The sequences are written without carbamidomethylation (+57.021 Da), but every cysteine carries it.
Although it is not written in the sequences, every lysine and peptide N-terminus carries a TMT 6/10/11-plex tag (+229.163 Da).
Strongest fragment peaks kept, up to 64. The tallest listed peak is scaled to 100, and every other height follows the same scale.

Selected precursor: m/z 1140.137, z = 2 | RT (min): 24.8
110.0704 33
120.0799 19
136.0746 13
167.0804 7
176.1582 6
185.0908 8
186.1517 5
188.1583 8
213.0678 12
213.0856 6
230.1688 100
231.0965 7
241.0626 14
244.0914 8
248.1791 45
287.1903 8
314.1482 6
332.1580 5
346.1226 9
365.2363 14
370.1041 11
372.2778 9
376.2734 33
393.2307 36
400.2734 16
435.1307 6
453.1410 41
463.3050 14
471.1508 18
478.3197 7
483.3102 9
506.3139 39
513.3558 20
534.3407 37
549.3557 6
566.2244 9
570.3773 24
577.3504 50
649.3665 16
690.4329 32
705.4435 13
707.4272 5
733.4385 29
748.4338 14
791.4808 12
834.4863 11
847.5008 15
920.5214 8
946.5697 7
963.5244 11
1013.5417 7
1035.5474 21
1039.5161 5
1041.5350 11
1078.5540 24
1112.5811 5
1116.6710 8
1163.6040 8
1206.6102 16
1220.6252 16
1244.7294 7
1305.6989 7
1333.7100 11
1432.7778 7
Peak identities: 230.17 tag ion | 577.35 b3 | 506.31 b2 | 534.34 y3 | 393.23 b1 | 376.27 y1 | 690.43 b4 | 1035.55 b7 | 1220.63 b9 | 649.37 y4 | 847.50 y6 | 365.24 a1 | 748.43 y5 | 463.31 y2 | 136.07 Y immonium | 791.48 b5 | 1333.71 b10 | 346.12 internal TED | 1116.67 y9 | 244.09 internal DQ | 1163.60 b8 | 920.52 b6 | 231.10 internal TE | 946.57 y7 | 1432.78 b11 | 478.32 a2 | 1244.73 y10 | 213.09 internal TE-H2O | 549.36 a3
Candidates, best first:
* YLALTEDQGLVVVDASK, high, 99%
PTMs: only the fixed ones | Formula: C97[13C]8H173N21[15N]2O32 | Calculated mass: 2278.2826 Da | Intensity explained: 54% | Bonds covered: 16 of 16 | Precursor neutral mass: 2278.259 Da

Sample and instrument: Protease for the digest: trypsin. Dissociation method: HCD.